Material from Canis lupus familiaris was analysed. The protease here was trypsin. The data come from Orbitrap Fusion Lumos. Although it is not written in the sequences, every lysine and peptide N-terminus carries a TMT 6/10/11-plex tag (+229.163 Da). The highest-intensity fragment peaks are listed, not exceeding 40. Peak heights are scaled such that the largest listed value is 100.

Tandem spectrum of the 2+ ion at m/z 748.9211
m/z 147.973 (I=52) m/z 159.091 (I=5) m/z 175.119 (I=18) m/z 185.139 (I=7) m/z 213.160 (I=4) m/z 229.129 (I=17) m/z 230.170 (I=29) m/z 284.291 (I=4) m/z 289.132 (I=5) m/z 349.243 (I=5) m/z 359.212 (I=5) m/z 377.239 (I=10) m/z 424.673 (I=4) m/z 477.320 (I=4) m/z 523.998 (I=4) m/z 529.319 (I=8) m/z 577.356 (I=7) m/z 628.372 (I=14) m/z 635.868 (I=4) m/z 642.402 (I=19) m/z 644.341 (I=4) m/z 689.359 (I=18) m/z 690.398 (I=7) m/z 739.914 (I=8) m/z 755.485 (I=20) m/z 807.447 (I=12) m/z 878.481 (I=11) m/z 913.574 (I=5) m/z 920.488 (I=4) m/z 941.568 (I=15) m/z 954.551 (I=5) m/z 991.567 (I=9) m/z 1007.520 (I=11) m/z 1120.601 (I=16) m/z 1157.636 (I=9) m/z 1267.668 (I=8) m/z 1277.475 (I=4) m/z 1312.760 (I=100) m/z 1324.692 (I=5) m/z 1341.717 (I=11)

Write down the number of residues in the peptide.
11 residues in total.

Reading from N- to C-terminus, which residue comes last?
Arginine, i.e. R.

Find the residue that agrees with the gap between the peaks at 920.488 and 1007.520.
Peak-to-peak difference 87.032; matches serine (S), residue mass 87.032.

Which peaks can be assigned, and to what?
175.119: y1, 230.170: whole tag, 289.132: y2-NH3, 349.243: a1, 377.239: b1, 577.356: b3, 690.398: y6, 739.914: precursor-H2O 2+, 807.447: b5, 878.481: b6, 920.488: y8, 991.567: b7, 1007.520: y9, 1120.601: y10

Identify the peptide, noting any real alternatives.
FLSTEAISIMR
Certainty: firm

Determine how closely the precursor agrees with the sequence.
Since the calculated m/z is 748.9208, the error works out to +0.3 ppm.

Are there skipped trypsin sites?
Zero missed sites.

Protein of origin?
Serine/threonine-protein kinase N2 (PKN2, A0A8I3PD08), residues 905 to 915.